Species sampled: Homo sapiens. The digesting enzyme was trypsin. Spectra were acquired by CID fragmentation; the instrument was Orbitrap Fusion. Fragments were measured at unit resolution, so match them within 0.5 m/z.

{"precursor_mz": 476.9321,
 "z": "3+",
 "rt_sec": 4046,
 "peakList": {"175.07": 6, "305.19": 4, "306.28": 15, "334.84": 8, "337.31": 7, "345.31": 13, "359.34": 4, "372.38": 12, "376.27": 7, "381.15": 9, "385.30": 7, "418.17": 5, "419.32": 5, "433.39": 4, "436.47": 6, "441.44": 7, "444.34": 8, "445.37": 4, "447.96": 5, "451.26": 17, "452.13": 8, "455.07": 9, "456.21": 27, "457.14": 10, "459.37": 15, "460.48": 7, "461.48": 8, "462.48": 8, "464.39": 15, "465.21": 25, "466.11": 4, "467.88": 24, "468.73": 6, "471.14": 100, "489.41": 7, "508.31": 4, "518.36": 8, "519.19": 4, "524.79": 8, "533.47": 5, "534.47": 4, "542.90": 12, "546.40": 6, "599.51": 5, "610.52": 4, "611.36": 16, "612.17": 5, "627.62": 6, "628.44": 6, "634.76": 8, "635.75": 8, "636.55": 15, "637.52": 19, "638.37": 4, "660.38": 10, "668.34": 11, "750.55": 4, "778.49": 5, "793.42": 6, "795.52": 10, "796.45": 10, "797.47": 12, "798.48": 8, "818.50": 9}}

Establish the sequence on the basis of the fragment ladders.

The uncharged mass of the precursor at m/z 476.9321 (3+) is 1427.774 Da.

Reading from the C-terminal end, the y series starts at water plus a proton (19.018):
y1 175.07: +156.05 = R
y3 345.31: +170.24 = a gap that could be A + V, or G + L/I
y5 611.36: +266.05 = a gap that could be E + H
y6 668.34: +56.98 = G
The gap from the last y ion to the whole peptide (MH+) is 760.44, which corresponds to a gap, not read here

b series read N-terminus first; origin at a proton (1.007):
b1 376.27: +375.26 = A with the terminal +304.21
b2 489.41: +113.14 = L/I
b3 546.40: +56.99 = G
b4 660.38: +113.98 = N
b6 818.50: +158.12 = a gap that could be A + S, or G + T

b 660.38 plus y 668.34 differs from the neutral mass plus two protons by 101.07 = T

Putting the steps together: (tmtpro)-ALGNTG{266.05}{170.24}R. This is not a full sequence. Each L may be isoleucine.

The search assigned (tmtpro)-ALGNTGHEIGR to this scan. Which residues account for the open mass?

266.05 = HE (calculated 266.102)
170.24 = IG (calculated 170.106)
Total: 1427.781 Da calculated, 1427.774 Da from the precursor.

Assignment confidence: firm, 99%
Peak annotations:
mz,ion
175.07,y1
345.31,y3
611.36,y5
306.28,y5++
668.34,y6
334.84,y6++
385.30,y7++
376.27,b1
489.41,b2
546.40,b3
660.38,b4
381.15,b5++
818.50,b6
542.90,b8++
599.51,b9++
372.38,b5-H2O++
518.36,a3 or y10-H2O++
612.17,y5 13C